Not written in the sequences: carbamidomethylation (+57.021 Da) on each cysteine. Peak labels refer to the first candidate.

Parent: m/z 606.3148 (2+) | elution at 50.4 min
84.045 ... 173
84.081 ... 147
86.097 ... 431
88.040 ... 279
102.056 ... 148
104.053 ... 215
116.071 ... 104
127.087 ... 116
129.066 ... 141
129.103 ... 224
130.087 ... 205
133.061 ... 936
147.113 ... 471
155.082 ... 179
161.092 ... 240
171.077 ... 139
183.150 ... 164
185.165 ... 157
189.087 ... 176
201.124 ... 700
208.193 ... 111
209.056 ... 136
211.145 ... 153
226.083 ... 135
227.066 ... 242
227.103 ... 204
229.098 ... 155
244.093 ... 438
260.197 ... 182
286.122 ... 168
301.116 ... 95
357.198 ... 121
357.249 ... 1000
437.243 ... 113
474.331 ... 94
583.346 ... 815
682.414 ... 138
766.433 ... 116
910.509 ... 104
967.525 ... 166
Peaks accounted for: {"147.113": "y1 +K", "260.197": "y2 +L", "474.331": "y4 +TL", "766.433": "y6 +YE", "189.087": "b2 +TS", "129.103": "y1-H2O", "130.087": "y1-NH3", "171.077": "b2-H2O", "161.092": "a2", "84.045": "imm E-H2O", "84.081": "imm K-NH3", "86.097": "imm L/I", "102.056": "imm E"}
Suggested sequence: TSEQYETLLK 0.95
Elemental formula: C53H86N12O20
Mass error: +5.7 ppm
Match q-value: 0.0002
Protein: A kinase-anchoring proteins AKAP-5 and AKAP-12 calmodulin (CaM)-binding domain-containing protein (AKAP5, A0ABI8A566)
Measured neutral mass: 1210.615 Da
Residues whose order the peaks leave open: T1-S2, E3-Q4, Y5-E6, T7-L8
Likely co-fragmented peptide: DQGPMVPEPLK (2+, m/z 605.82): b2 244.093, b3 301.116, y3 357.249, y5 583.346, y6 682.414, y8 910.509, y9 967.525

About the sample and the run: The sample was prepared from Felis catus. Experimental condition: material: brain tissue; health: healthy. The proteins had been digested by trypsin. Setup: Q Exactive HF, HCD.